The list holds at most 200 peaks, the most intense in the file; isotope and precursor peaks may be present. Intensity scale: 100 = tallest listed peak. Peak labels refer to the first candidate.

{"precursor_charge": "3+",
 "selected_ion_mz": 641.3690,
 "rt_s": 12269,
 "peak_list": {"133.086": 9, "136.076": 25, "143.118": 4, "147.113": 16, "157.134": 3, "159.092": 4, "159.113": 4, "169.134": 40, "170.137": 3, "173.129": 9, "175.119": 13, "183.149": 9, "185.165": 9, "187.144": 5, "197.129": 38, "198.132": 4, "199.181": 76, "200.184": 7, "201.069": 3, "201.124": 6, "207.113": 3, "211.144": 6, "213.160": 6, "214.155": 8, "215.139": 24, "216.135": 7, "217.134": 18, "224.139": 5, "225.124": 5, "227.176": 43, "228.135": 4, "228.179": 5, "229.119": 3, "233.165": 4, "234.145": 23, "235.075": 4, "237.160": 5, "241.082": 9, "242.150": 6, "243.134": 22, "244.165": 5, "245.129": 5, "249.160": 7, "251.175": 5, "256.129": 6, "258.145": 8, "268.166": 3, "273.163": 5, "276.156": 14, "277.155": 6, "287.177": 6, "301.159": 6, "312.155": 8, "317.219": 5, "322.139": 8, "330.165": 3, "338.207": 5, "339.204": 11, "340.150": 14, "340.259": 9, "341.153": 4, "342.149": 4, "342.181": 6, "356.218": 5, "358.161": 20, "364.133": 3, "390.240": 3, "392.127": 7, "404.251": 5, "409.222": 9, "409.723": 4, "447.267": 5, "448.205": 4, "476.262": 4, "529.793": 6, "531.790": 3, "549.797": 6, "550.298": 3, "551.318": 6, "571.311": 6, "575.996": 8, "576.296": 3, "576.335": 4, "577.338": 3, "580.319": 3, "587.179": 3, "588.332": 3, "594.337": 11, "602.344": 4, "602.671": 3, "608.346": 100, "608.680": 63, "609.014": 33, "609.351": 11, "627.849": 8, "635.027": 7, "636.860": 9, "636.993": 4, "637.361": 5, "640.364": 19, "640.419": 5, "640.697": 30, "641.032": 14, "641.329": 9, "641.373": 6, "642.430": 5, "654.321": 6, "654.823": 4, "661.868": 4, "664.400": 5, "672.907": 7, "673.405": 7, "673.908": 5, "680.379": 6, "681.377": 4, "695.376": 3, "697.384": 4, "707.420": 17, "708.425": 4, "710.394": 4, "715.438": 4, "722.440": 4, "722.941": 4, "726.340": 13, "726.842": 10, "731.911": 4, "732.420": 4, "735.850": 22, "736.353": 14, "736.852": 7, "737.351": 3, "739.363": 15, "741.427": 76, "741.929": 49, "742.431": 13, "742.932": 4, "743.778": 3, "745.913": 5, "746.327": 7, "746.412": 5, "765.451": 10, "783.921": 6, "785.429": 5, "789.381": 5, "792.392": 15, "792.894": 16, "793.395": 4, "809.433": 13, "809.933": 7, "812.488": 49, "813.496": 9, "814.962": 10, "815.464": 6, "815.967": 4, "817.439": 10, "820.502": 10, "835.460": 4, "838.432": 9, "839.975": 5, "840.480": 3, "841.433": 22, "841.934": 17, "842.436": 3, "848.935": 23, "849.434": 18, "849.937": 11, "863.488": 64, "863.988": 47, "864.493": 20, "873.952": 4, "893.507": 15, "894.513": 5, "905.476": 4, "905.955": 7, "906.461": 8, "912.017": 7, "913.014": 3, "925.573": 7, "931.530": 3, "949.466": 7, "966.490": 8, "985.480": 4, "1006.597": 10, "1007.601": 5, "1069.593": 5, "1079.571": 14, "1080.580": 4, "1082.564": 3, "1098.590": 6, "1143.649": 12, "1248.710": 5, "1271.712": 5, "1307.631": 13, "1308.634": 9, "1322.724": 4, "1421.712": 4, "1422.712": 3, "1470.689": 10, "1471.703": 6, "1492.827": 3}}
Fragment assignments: 147.113 y1, 234.145 y2, 404.251 y4, 551.318 y5, 664.400 y6, 765.451 y7, 893.507 y8, 1006.597 y9, 1143.649 y10, 1271.712 y11, 741.427 y13^2+, 814.962 y14^2+, 863.488 y15^2+, 575.996 y15^3+, 912.017 y16^2+, 608.346 y16^3+, 197.129 b2, 216.135 y2-18, 627.849 y11-17^2+, 732.420 y13-18^2+, 169.134 a2, 641.373 precursor^3+, 258.145 internal AVS, 339.204 internal PIQ, 342.181 internal PPF, 476.262 internal PIQH, 680.379 internal PPFPIQ, 170.137 a2 iso1, 198.132 b2 iso1, 576.335 y15^3+ iso1, 608.680 y16^3+ iso1, 609.014 y16^3+ iso2, 609.351 y16^3+ iso3, 681.377 internal PPFPIQ iso1, 741.929 y13^2+ iso1, 742.431 y13^2+ iso2, 742.932 y13^2+ iso3, 815.464 y14^2+ iso1, 815.967 y14^2+ iso2, 863.988 y15^2+ iso1, 864.493 y15^2+ iso2, 894.513 y8 iso1, 1007.601 y9 iso1
Rank 1: VPPFPIQHLQTIFAVSK
Chance of being right: 99%
Not ruled out: none
Molecular formula: C93H144N22O22; Error: +1.4 ppm; Intensity explained: 37%; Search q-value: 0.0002; Taxon: Drosophila melanogaster; Stretches of unproven order: P5-I6, A14-V15
Probable second peptide in the scan: IILLYC[+125.0477]LQVYKGDEK, 3+, precursor 641.68. Ions: 227.176 b2, 276.156 y2, 340.259 b3, 448.205 y4, 576.296 y5, 739.363 y6, 838.432 y7, 966.490 y8, 1079.571 y9, 1307.631 y10, 1470.689 y11

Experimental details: Source species: Drosophila melanogaster. Sample conditions: strain: S2R+; material: cells; genotype: control knockdown (lacZ dsRNA). Digestion of the proteins employed trypsin. These are HCD spectra acquired on Q Exactive Plus.